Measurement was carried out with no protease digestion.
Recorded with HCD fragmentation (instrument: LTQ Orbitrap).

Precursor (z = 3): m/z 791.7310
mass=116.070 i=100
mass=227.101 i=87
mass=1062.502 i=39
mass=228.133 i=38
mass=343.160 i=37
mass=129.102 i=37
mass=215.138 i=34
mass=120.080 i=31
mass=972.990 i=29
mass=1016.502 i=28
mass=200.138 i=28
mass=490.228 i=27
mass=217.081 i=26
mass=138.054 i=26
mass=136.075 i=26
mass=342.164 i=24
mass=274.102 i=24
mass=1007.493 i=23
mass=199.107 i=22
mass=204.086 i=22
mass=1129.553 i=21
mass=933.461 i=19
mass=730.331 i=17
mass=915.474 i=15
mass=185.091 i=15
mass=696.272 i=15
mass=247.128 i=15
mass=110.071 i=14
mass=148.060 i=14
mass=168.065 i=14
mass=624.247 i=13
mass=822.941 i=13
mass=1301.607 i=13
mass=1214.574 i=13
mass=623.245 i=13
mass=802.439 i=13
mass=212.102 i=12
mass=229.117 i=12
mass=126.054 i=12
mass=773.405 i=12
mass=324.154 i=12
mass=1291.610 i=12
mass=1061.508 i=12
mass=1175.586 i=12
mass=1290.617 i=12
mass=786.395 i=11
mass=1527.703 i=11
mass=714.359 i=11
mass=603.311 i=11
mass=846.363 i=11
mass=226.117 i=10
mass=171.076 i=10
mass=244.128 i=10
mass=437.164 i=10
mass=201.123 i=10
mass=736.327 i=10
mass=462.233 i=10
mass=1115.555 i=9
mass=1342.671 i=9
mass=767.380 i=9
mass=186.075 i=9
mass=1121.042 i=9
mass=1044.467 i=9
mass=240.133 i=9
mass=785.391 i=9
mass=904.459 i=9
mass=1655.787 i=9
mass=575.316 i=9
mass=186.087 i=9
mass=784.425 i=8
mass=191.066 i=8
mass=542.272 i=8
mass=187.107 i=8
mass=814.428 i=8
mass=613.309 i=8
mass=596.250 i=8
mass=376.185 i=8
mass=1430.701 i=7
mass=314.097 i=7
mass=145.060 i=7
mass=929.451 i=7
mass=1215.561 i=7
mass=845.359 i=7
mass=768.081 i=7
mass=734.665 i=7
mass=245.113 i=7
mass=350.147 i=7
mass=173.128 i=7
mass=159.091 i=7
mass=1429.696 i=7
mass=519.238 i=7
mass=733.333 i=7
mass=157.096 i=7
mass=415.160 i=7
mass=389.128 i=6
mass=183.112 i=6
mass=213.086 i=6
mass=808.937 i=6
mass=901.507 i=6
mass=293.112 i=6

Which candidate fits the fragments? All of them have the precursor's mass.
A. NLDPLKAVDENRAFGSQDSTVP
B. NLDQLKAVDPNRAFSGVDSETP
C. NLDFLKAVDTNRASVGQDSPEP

C fits best.

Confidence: high, 99%
What each peak is:
  116.070 y1
  227.101 y2-H2O
  228.133 b2
  343.160 b3
  129.102 internal-VG-CO
  120.080 imm. F
  972.990 b18²⁺
  1016.502 b19²⁺
  200.138 a2
  490.228 b4
  217.081 internal-DT
  342.164 y3
  1007.493 b19-H2O²⁺
  1129.553 b21²⁺
  933.461 y18-H2O²⁺
  915.474 b17²⁺
  185.091 internal-SP
  822.941 b15²⁺
  802.439 b7
  229.117 internal-LD
  773.405 b14²⁺
  324.154 y3-H2O
  603.311 b5
  226.117 internal-SVG-H2O
  244.128 internal-SVG
  201.123 internal-LD-CO
  462.233 a4
  1121.042 b21-NH3²⁺
  575.316 a5
  186.087 internal-GQ
  784.425 b7-H2O
  187.107 internal-SV
  814.428 b15-NH3²⁺
  376.185 internal-LDF
  245.113 y2
  157.096 internal-VG
  901.507 b8